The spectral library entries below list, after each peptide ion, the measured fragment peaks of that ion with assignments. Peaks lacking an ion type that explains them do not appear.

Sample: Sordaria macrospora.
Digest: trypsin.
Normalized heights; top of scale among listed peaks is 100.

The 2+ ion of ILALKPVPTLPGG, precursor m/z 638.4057
mz 127.087 intens 1 = int. PG-CO,
mz 155.082 intens 10 = int. PG,
mz 169.134 intens 1 = int. PV-CO,
mz 197.129 intens 1 = int. PV,
mz 199.181 intens 10 = a2,
mz 227.175 intens 8 = b2,
mz 230.113 intens 100 = y3,
mz 242.187 intens 3 = int. LK,
mz 294.180 intens 5 = int. PVP,
mz 298.212 intens 11 = b3,
mz 312.191 intens 4 = int. PTL,
mz 325.222 intens 1 = int. KPV,
mz 343.197 intens 3 = y4,
mz 383.300 intens 3 = a4,
mz 411.296 intens 4 = b4,
mz 508.314 intens 5 = int. PVPTL,
mz 539.390 intens 2 = b5,
mz 541.297 intens 3 = y6,
mz 735.515 intens 6 = b7,
mz 865.504 intens 2 = y9,
mz 915.594 intens 4 = b9-H2O,
mz 933.605 intens 5 = b9,
mz 1018.696 intens 2 = a10,
mz 1046.698 intens 15 = b10,
mz 1049.632 intens 4 = y11
P(correct): 0.99

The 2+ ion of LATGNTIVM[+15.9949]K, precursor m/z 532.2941
mz 74.059 intens 11 = imm(T),
mz 84.081 intens 12 = imm(K-NH3),
mz 86.097 intens 100 = imm(L/I),
mz 87.056 intens 4 = imm(N),
mz 129.102 intens 23 = y1-H2O,
mz 130.086 intens 9 = y1-NH3,
mz 147.113 intens 16 = y1,
mz 157.134 intens 56 = a2,
mz 159.076 intens 7 = int. TG,
mz 173.092 intens 6 = int. AT,
mz 185.129 intens 50 = b2,
mz 230.150 intens 5 = y2-CH4SO,
mz 247.111 intens 5 = int. VM[+15.9949],
mz 255.108 intens 4 = int. TGN-H2O,
mz 273.120 intens 5 = int. TGN,
mz 276.136 intens 3 = y2-H2O,
mz 286.176 intens 4 = b3,
mz 294.148 intens 28 = y2,
mz 329.219 intens 8 = y3-CH4SO,
mz 352.194 intens 3 = y6-H2O²⁺,
mz 374.165 intens 4 = int. TGNT,
mz 393.216 intens 27 = y3,
mz 440.229 intens 4 = y8²⁺,
mz 506.302 intens 10 = y4,
mz 523.296 intens 5 = p-H2O²⁺,
mz 543.348 intens 5 = y5-CH4SO,
mz 607.352 intens 13 = y5,
mz 714.413 intens 12 = y7-CH4SO,
mz 721.395 intens 9 = y6,
mz 761.378 intens 4 = y7-NH3,
mz 778.413 intens 20 = y7,
mz 815.462 intens 26 = y8-CH4SO,
mz 861.440 intens 11 = y8-H2O,
mz 879.459 intens 29 = y8,
mz 886.501 intens 8 = y9-CH4SO,
mz 932.483 intens 20 = y9-H2O,
mz 950.492 intens 10 = y9
P(correct): 0.99